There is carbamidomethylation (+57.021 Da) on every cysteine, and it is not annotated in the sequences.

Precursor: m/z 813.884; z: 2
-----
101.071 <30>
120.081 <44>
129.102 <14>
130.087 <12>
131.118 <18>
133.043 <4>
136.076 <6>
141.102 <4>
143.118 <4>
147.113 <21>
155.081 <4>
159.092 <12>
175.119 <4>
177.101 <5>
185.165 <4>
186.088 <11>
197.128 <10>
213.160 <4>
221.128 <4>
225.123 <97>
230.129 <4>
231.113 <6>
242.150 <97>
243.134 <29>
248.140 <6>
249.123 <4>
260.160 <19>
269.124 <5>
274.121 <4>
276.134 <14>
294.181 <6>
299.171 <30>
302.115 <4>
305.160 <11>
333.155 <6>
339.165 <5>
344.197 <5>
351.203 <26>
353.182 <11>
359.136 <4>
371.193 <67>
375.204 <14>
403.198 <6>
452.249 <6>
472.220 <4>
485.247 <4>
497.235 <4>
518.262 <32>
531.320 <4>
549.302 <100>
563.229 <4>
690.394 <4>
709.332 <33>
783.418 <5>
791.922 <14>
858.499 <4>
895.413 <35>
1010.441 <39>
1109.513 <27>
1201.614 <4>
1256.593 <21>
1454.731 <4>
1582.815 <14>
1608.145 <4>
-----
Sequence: [+42.0106]-SIQFVDWCPTGFK - almost certain, 99%
Calculated mass: 1625.7548 Da; Intensity explained: 77%; Bonds covered: 11 of 12; Observed mass: 1625.753 Da; Residues the ladder does not order: S1-I2
Labelled peaks: 549.302 (y5); 225.123 (b2-H2O); 242.150 (IQ internal); 371.193 (b3); 120.081 (imm. F); 1010.441 (y8); 895.413 (y7); 709.332 (y6); 518.262 (b4); 101.071 (imm. Q); 243.134 (b2); 1109.513 (y9); 351.203 (y3); 147.113 (y1); 1256.593 (y10); 129.102 (y1-H2O); 375.204 (QFV internal); 276.134 (QF internal); 130.087 (y1-NH3); 159.092 (imm. W); 353.182 (b3-H2O); 452.249 (y4); 248.140 (QF-CO internal); 294.181 (y2); 403.198 (PTGF internal); 274.121 (DW-CO internal); 302.115 (DW internal); 133.043 (imm. C(cam)); 359.136 (CPT internal)

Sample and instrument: The material is from Homo sapiens. Sample conditions: run type: fraction series; material: post-mortem brain tissue; clinical group: dementia; fraction: ERLIC fraction 05. Proteins were cut into peptides with trypsin. Fragmentation type: HCD.